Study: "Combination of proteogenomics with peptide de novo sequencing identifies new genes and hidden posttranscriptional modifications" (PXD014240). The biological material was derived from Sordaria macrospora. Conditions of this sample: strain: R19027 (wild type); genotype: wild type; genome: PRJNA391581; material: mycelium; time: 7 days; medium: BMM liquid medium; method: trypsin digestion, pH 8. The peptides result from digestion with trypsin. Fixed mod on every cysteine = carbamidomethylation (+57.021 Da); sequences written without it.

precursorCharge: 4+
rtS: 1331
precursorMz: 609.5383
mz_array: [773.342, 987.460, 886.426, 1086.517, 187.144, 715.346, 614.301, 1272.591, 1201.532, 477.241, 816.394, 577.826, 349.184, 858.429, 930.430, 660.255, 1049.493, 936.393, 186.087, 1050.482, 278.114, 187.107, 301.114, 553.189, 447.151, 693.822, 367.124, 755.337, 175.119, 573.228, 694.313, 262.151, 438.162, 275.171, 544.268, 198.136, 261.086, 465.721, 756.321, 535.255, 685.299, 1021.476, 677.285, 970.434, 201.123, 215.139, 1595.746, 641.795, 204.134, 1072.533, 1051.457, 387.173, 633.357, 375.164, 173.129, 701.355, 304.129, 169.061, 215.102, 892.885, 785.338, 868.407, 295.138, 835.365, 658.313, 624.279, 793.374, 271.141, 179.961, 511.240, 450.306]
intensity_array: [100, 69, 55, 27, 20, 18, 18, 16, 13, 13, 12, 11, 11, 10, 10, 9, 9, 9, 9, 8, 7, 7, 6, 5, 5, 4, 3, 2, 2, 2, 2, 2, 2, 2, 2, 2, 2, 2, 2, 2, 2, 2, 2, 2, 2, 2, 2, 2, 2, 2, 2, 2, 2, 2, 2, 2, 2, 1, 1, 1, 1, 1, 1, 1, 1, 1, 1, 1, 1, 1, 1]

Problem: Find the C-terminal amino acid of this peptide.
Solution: Arginine, R.

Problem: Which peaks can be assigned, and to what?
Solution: 175.119 y1 +R | 262.151 y2 +S | 349.184 y3 +S | 477.241 y4 +Q | 614.301 y5 +H | 715.346 y6 +T | 816.394 y7 +T | 930.430 y8 +N | 465.721 y8++ | 987.460 y9 +G | 1086.517 y10 +V | 1272.591 y12 +AD | 693.822 y13++ +N | 201.123 b2 +LS | 658.313 b6 | 773.342 b7 +D | 387.173 b7++ | 886.426 b8 +I | 1049.493 b9 +Y | 970.434 y9-NH3 | 535.255 y10-NH3++ | 685.299 y13-NH3++ | 755.337 b7-H2O | 756.321 b7-NH3 | 868.407 b8-H2O | 173.129 a2 | 858.429 a8 | 186.087 int. NA | 187.107 int. DV-CO | 215.102 int. DV | 271.141 int. VGN | 278.114 int. YN | 301.114 int. NAD

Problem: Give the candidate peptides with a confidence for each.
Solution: LSGRDEDIYNADVGNTTHQSSR, probability 0.99

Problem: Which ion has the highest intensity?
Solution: m/z 773.342 corresponds to b7, i.e. the first 7 residues (LSGRDED), charge 1+.

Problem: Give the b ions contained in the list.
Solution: b2, b6, b7, b8 and b9.

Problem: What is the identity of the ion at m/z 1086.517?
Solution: m/z: 1086.517 | Ion: y10 | Description: the last 10 residues (VGNTTHQSSR), charge 1+

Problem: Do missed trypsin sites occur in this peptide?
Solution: Yes: after R4 (1 in all).